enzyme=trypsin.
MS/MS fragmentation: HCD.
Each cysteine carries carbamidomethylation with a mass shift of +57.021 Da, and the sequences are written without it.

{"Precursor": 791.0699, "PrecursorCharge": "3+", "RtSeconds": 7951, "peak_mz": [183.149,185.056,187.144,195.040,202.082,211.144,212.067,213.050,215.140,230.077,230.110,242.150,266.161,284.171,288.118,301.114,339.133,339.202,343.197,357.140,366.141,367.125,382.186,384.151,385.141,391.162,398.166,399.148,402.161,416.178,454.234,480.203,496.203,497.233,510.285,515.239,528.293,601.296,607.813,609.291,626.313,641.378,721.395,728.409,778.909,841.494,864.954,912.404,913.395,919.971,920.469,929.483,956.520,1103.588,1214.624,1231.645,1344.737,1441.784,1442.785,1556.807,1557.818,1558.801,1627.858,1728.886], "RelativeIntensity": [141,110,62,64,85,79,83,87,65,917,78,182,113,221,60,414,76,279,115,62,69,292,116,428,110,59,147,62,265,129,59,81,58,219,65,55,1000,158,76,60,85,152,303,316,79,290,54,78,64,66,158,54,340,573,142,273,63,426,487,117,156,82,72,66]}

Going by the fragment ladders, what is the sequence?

The neutral mass of the precursor (m/z 791.0699, 3+) is 2370.188 Da.

y series, C-terminal end first, starting from the mass of water plus a proton (19.018):
y2 284.171: +265.153 = perhaps H + K (order unknown)
y4 528.293: +244.122 = perhaps F + P, or L/I + M (order unknown)
y5 641.378: +113.085 = L/I
y6 728.409: +87.031 = S
y7 841.494: +113.085 = L/I
y8 956.520: +115.026 = D
y9 1103.588: +147.068 = F
y10 1231.645: +128.057 = Q
y11 1344.737: +113.092 = L/I
y12 1441.784: +97.047 = P
y13 1556.807: +115.023 = D
y14 1627.858: +71.051 = A
y15 1728.886: +101.028 = T
Subtract the last y ion from the whole peptide (MH+): 642.31 = a stretch of undetermined residues

For the b series, read from the N-terminus and start from a proton (1.007):
b2 230.077: +229.070 = perhaps D + N (order unknown)
b3 301.114: +71.037 = A
b4 402.161: +101.047 = T

From b 402.161, y 1728.886 and the neutral mass: 241.16 = perhaps L/I + Q (order unknown)

From these steps alone: [229.070]AT[241.16]TADPLQFDLSL[244.122][265.153]. Any L could be I.

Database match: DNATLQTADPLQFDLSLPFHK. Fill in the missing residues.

- DN: calculated 229.070, observed 229.070
- LQ: calculated 241.143, observed 241.16
- PF: calculated 244.121, observed 244.122
- HK: calculated 265.154, observed 265.153
Calculated mass 2370.186 Da; observed 2370.188 Da.

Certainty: 0.99
Explained peaks: y4 = 528.293 | b2 = 230.077 | y9 = 1103.588 | y12 M+1 = 1442.785 | b4-H2O = 384.151 | y12 = 1441.784 | b3 = 301.114 | y8 = 956.520 | y6 = 728.409 | y12(2+) = 721.395 | y7 = 841.494 | internal PLQ = 339.202 | y10 = 1231.645 | b4 = 402.161 | y2 = 284.171 | b5-H2O = 497.233 | internal LQ = 242.150 | y16-NH3(2+) = 920.469 | internal PLQFD = 601.296 | y13 M+1 = 1557.818 | y5 = 641.378 | y10-NH3 = 1214.624 | internal PL-CO = 183.149 | internal QTAD = 416.178 | y13 = 1556.807 | internal PFH = 382.186 | internal TLQ = 343.197 | y2-H2O = 266.161 | b2-NH3 = 213.050 | a2 = 202.082 | b2-H2O = 212.067 | internal PL = 211.144 | y13(2+) = 778.909 | b9-H2O = 912.404 | y10-NH3(2+) = 607.813 | y14 = 1627.858 | y15 = 1728.886 | y16-H2O(2+) = 919.971 | internal TL = 215.140 | y4-H2O = 510.285 | b9-NH3 = 913.395 | y11 = 1344.737 | internal TL-CO = 187.144 | internal TAD = 288.118 | internal QFD = 391.162 | y15(2+) = 864.954